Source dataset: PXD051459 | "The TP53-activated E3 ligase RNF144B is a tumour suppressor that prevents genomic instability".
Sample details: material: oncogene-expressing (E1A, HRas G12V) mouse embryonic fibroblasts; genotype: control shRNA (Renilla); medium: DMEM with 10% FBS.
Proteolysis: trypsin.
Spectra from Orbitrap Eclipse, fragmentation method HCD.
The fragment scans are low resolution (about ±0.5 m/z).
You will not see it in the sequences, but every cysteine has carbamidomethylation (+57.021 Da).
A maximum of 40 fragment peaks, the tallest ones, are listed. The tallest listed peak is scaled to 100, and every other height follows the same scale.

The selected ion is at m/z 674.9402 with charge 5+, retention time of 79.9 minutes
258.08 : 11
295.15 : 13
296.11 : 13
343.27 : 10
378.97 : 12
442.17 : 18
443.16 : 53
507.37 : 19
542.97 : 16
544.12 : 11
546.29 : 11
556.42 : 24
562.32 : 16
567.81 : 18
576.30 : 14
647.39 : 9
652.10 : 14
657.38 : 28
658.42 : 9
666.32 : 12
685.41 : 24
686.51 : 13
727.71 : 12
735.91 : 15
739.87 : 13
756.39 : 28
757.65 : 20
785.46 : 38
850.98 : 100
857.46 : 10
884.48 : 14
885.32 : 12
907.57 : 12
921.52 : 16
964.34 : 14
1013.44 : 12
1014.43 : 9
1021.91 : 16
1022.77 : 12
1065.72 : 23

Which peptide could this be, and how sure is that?
RWVNEAQEAASSDNIMVQYHALGLLYHVR
P(correct): 0.99

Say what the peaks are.
857.46 -> y7 | 964.34 -> y16²⁺ | 1021.91 -> y17²⁺ +D | 685.41 -> b5 | 756.39 -> b6 +A | 378.97 -> b6²⁺ | 884.48 -> b7 +Q | 443.16 -> b7²⁺ | 1013.44 -> b8 +E | 507.37 -> b8²⁺ | 542.97 -> b9²⁺ +A | 657.38 -> a5 | 343.27 -> b2 or b5²⁺ | 556.42 -> b4 or y4-H2O | 686.51 -> b5 iso1 | 1014.43 -> b8 iso1

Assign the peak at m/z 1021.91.
Assignment for m/z 1021.91: y17²⁺, i.e. the last 17 residues (DNIMVQYHALGLLYHVR), charge 2+.

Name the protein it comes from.
Coatomer subunit gamma-1 (Copg1, Q9QZE5), residues 176 to 204.

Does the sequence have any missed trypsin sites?
Yes: after R1 (1 in all).